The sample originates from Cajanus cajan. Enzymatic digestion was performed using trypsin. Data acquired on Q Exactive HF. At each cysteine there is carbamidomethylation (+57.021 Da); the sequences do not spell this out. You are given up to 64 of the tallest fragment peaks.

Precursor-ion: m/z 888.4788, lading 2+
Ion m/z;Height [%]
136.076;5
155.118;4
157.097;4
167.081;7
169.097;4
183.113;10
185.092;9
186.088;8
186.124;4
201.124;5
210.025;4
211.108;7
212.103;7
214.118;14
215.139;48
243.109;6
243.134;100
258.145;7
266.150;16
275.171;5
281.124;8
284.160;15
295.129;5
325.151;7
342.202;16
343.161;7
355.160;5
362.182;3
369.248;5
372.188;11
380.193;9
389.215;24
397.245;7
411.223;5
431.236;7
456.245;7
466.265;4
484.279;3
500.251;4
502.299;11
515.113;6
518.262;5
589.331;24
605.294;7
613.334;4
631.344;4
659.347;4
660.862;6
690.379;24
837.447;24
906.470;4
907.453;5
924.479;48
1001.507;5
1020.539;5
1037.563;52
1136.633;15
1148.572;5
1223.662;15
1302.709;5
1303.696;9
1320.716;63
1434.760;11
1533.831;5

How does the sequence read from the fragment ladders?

Precursor record: m/z 888.4788 | charge 2+ | neutral mass 1774.943 Da.

y ions in order from the C-terminus, measured from water plus a proton (19.018):
y2 275.171: +256.153 = a gap that could be K + Q
y3 389.215: +114.044 = N
y4 502.299: +113.084 = L/I
y5 589.331: +87.032 = S
y6 690.379: +101.048 = T
y7 837.447: +147.068 = F
y8 924.479: +87.032 = S
y9 1037.563: +113.084 = L/I
y10 1136.633: +99.070 = V
y11 1223.662: +87.029 = S
y12 1320.716: +97.054 = P
y13 1434.760: +114.044 = N
y14 1533.831: +99.071 = V
Step from the last y ion to MH+: 242.12 = a gap that could be E + L/I, or K + N, or N + Q

The b-ion series, read from the N-terminus, with a start of 1.007 (one proton):
b2 243.134: +242.127 = a gap that could be E + L/I, or K + N
b3 342.202: +99.068 = V
b4 456.245: +114.043 = N

From these steps alone: [gap 242.127]VNPSVLSFTSLN[gap 256.153]. Mass does not tell L from I, so L stands for either.

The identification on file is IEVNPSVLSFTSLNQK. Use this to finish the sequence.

The gap of 242.127 is IE, calculated 242.127.
The gap of 256.153 is QK, calculated 256.154.
The peptide's calculated mass is 1774.947 Da.

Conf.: 99%
Assigned peaks: 243.134 b2, 1320.716 y12, 1037.563 y9, 924.479 y8, 215.139 a2, 690.379 y6, 389.215 y3, 837.447 y7, 589.331 y5, 342.202 b3, 266.150 int. PSV-18, 1136.633 y10, 284.160 int. PSV, 1223.662 y11, 214.118 int. VN, 502.299 y4, 1434.760 y13, 372.188 y3-17, 183.113 int. LS-18, 1303.696 y12-17, 185.092 int. PS, 167.081 int. PS-18, 258.145 y2-17, 456.245 b4, 397.245 int. PSVL, 325.151 int. EVN-18, 343.161 int. EVN, 212.103 int. NP, 660.862 y12^2+, 243.109 int. NQ, 275.171 y2, 1020.539 y9-17, 1533.831 y14, 907.453 y8-17, 201.124 int. LS, 1302.709 y12-18, 186.124 int. VN-28, 157.097 int. PS-28, 906.470 y8-18, 631.344 int. PSVLSF, 484.279 int. PSVLS